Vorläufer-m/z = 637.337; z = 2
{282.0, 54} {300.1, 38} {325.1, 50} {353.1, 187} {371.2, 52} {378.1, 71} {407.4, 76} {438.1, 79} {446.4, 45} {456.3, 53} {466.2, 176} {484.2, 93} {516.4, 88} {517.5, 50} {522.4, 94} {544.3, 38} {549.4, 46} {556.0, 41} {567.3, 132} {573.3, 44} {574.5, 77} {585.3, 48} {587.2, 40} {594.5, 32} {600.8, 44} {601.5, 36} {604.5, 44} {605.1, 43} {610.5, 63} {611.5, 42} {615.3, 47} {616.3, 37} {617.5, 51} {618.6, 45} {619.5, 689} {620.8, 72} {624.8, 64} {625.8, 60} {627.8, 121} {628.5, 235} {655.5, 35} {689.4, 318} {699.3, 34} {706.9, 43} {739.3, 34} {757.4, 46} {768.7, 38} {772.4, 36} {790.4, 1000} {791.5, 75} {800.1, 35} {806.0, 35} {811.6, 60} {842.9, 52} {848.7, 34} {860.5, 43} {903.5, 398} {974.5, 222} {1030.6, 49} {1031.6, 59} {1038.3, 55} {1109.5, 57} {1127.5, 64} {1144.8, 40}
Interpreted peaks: y4 446.4 | y5 +Q 574.5 | y6 +D 689.4 | y7 +T 790.4 | y8 +L 903.5 | y9 +A 974.5 | b3 +EGL 300.1 | b4 +A 371.2 | b5 +L 484.2 | b6 +T 585.3 | y7-H2O 772.4 | b4-H2O 353.1 | b5-H2O 466.2 | b6-H2O 567.3 | b11-H2O 1109.5 | a5 456.3 | prec-H2O++ 628.5 | y7 isotope 791.5
Matches:
- EGLALTDQDLAK (0.99)
Chemical formula: C54H92N14O21
Theoretical neutral mass: 1272.6561 Da
Bonds covered: 6 of 11
Observed mass: 1272.659 Da
Residues whose order the peaks leave open: E1-L3, D9-K12

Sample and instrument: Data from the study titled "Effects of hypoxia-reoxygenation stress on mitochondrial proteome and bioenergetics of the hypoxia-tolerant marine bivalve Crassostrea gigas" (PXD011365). The sample was obtained from Magallana gigas. Conditions of this sample: material: gill mitochondria. Protease: trypsin. Dissociation method: CID. Fragment m/z values are accurate only to about 0.5.